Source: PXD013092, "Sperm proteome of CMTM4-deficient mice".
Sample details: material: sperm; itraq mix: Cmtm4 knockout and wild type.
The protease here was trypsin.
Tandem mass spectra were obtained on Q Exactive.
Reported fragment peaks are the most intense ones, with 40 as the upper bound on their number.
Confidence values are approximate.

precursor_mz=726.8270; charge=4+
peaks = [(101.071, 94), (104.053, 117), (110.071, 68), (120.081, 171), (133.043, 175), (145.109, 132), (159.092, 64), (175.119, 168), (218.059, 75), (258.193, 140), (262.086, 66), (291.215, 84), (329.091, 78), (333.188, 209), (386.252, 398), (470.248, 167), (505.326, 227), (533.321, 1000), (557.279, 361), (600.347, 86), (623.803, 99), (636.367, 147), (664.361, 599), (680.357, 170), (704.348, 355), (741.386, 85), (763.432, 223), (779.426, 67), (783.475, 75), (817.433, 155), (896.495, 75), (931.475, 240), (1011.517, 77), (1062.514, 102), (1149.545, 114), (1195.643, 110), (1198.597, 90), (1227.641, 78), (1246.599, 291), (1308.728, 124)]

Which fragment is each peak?
101.071 -> imm(Q), 104.053 -> imm(M), 110.071 -> imm(H), 120.081 -> imm(F), 133.043 -> imm(C(cam)), 145.109 -> intact tag, 175.119 -> y1, 218.059 -> GC(cam) internal, 258.193 -> b1, 262.086 -> NM(ox) internal, 333.188 -> y3, 386.252 -> b2, 470.248 -> y4, 505.326 -> a3, 533.321 -> b3, 557.279 -> y5, 623.803 -> y11²⁺, 636.367 -> a4, 664.361 -> b4, 704.348 -> y6, 763.432 -> b5, 817.433 -> y7, 931.475 -> y8, 1062.514 -> y9, 1149.545 -> y10, 1246.599 -> y11

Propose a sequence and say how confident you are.
(itraq4)-LQFMVQGC(cam)ENM(ox)C(cam)PSMNLFSHGTR
Confidence: 0.85
Runners-up: (itraq4)-LQFM(ox)VQGC(cam)ENMC(cam)PSMNLFSHGTR, probability 0.15
Positional isomers that this scan does not fully resolve.

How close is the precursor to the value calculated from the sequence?
The calculated m/z is 726.8265, so the error is +0.7 ppm.

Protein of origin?
Acrosomal protein SP-10 (Acrv1, P50289), residues 224 to 246.